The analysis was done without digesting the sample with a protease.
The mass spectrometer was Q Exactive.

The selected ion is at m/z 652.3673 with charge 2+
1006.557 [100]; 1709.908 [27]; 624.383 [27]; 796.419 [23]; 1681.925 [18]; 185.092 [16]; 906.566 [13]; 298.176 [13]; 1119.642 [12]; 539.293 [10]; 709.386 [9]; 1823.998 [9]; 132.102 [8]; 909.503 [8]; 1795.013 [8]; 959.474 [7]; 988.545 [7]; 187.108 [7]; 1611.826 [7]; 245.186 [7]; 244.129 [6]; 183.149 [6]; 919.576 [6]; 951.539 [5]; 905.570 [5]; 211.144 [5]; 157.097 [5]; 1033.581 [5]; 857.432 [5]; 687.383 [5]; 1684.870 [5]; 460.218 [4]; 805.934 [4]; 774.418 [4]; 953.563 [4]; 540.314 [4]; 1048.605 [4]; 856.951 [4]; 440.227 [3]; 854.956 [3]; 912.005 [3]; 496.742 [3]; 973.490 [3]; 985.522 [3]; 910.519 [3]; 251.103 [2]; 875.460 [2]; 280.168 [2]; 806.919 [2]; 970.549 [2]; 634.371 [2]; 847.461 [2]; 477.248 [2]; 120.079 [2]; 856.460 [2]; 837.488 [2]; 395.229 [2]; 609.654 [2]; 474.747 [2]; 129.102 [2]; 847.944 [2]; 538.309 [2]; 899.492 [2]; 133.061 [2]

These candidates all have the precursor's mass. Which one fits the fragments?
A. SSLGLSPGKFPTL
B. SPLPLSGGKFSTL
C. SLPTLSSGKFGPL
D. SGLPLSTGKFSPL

Option B: SPLPLSGGKFSTL.

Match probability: 99%
Peak identities: [(120.08, "imm(F)"), (132.10, "y1"), (157.10, "a2"), (183.15, "internal PL-CO"), (185.09, "b2"), (211.14, "internal PL"), (280.17, "b3-H2O"), (298.18, "b3"), (395.23, "b4"), (540.31, "internal PLSGGK"), (709.39, "b8"), (796.42, "y8"), (837.49, "b9"), (909.50, "y9"), (988.55, "y10-H2O"), (1006.56, "y10"), (1119.64, "y11")]